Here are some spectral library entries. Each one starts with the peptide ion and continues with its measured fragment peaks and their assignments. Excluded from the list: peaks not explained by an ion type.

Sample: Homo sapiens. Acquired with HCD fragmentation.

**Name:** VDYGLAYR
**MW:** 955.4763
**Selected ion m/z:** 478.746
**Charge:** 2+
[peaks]
pic 136.0757 intensité 60 "imm(Y)"
pic 143.1178 intensité 3 "int(GL-CO)"
pic 158.0919 intensité 3 "y1-NH3"
pic 171.1130 intensité 2 "int(GL)"
pic 175.1190 intensité 15 "y1"
pic 187.1077 intensité 20 "a2"
pic 215.1023 intensité 21 "b2"
pic 221.0924 intensité 6 "int(YG)"
pic 242.1484 intensité 2 "int(GLA)"
pic 321.1548 intensité 8 "y2-NH3"
pic 334.1754 intensité 3 "int(YGL)"
pic 336.1194 intensité 3 "int(DYG)"
pic 338.1833 intensité 6 "y2"
pic 392.1921 intensité 6 "y3-NH3"
pic 409.2206 intensité 26 "y3"
pic 522.3019 intensité 19 "y4"
pic 579.3251 intensité 89 "y5"
pic 742.3879 intensité 100 "y6"
pic 839.4119 intensité 2 "y7-H2O"
pic 857.4139 intensité 59 "y7"
$$$$
Assignment confidence: high

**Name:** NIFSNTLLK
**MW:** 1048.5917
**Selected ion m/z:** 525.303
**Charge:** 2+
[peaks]
pic 84.0815 intensité 1 "imm(K-NH3)"
pic 86.0970 intensité 36 "imm(L/I)"
pic 87.0557 intensité 4 "a1"
pic 120.0809 intensité 11 "imm(F)"
pic 129.1025 intensité 4 "y1-H2O"
pic 130.0863 intensité 3 "y1-NH3"
pic 147.1129 intensité 7 "y1"
pic 200.1394 intensité 100 "a2"
pic 216.0977 intensité 1 "int(NT)"
pic 228.1342 intensité 16 "b2"
pic 260.1967 intensité 5 "y2"
pic 285.1194 intensité 2 "int(SNT-H2O)"
pic 303.1302 intensité 2 "int(SNT)"
pic 349.1501 intensité 2 "int(FSN)"
pic 373.2819 intensité 3 "y3"
pic 375.2033 intensité 2 "b3"
pic 416.2141 intensité 3 "int(SNTL)"
pic 450.1971 intensité 4 "int(FSNT)"
pic 474.3316 intensité 2 "y4"
pic 588.3699 intensité 3 "y5"
pic 675.4030 intensité 14 "y6"
pic 822.4719 intensité 46 "y7"
$$$$
Assignment confidence: high

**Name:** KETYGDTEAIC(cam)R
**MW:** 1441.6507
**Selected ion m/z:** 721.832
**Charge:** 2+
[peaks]
pic 101.1076 intensité 11 "a1"
pic 136.0757 intensité 11 "imm(Y)"
pic 175.1191 intensité 27 "y1"
pic 185.1288 intensité 11 "int(AI)"
pic 240.1340 intensité 46 "b2-H2O"
pic 241.1166 intensité 10 "b2-NH3"
pic 258.1445 intensité 23 "b2"
pic 318.1214 intensité 8 "y2-NH3"
pic 335.1494 intensité 10 "y2"
pic 359.1924 intensité 14 "b3"
pic 448.2310 intensité 7 "y3"
pic 494.2585 intensité 6 "a4"
pic 519.2707 intensité 23 "y4"
pic 522.2508 intensité 7 "b4"
pic 648.3099 intensité 12 "y5"
pic 694.3054 intensité 11 "b6"
pic 712.8229 intensité 29 "precursor-H2O^2"
pic 713.3195 intensité 36 "precursor-NH3^2"
pic 749.3593 intensité 44 "y6"
pic 864.3857 intensité 17 "y7"
pic 921.4094 intensité 75 "y8"
pic 1084.4749 intensité 46 "y9"
pic 1167.5151 intensité 8 "y10-H2O"
pic 1185.5206 intensité 100 "y10"
pic 1296.5629 intensité 10 "y11-H2O"
pic 1314.5625 intensité 44 "y11"
$$$$
Assignment confidence: high

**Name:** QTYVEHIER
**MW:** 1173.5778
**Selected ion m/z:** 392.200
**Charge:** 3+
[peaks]
pic 110.0721 intensité 46 "imm(H)"
pic 112.0878 intensité 3 "imm(R-NH3)"
pic 136.0764 intensité 65 "imm(Y)"
pic 158.0931 intensité 3 "y1-NH3"
pic 175.1198 intensité 39 "y1"
pic 201.1243 intensité 20 "int(VE-CO)"
pic 212.1040 intensité 10 "b2-H2O"
pic 213.0883 intensité 4 "b2-NH3"
pic 223.1564 intensité 9 "int(HI-CO)"
pic 229.1191 intensité 9 "int(VE)"
pic 235.1451 intensité 25 "int(YV-CO)"
pic 237.1245 intensité 12 "int(TY-CO)"
pic 243.1348 intensité 3 "int(IE)"
pic 249.0992 intensité 20 "int(EH-H2O)"
pic 251.1514 intensité 7 "int(HI)"
pic 263.1400 intensité 7 "int(YV)"
pic 265.1197 intensité 3 "int(TY)"
pic 267.1100 intensité 11 "int(EH)"
pic 277.6572 intensité 100 "y4^2"
pic 286.1527 intensité 3 "y2-H2O"
pic 287.1346 intensité 4 "y2-NH3"
pic 304.1628 intensité 39 "y2"
pic 333.1733 intensité 42 "y5-H2O^2"
pic 342.1786 intensité 19 "y5^2"
pic 348.1684 intensité 4 "int(VEH-H2O)"
pic 362.1838 intensité 7 "int(EHI-H2O)"
pic 366.1790 intensité 9 "int(VEH)"
pic 370.6734 intensité 7 "b6-H2O^2"
pic 375.1680 intensité 12 "b3-H2O"
pic 380.1944 intensité 13 "int(EHI)"
pic 386.1980 intensité 27 "precursor-H2O^3"
pic 400.2199 intensité 3 "y3-NH3"
pic 417.2473 intensité 85 "y3"
pic 473.2452 intensité 17 "y7^2"
pic 474.2376 intensité 12 "b4-H2O"
pic 537.2825 intensité 5 "y4-NH3"
pic 554.3071 intensité 79 "y4"
pic 603.2798 intensité 16 "b5-H2O"
pic 665.3397 intensité 10 "y5-H2O"
pic 683.3500 intensité 56 "y5"
pic 782.4178 intensité 13 "y6"
$$$$
Assignment confidence: fairly high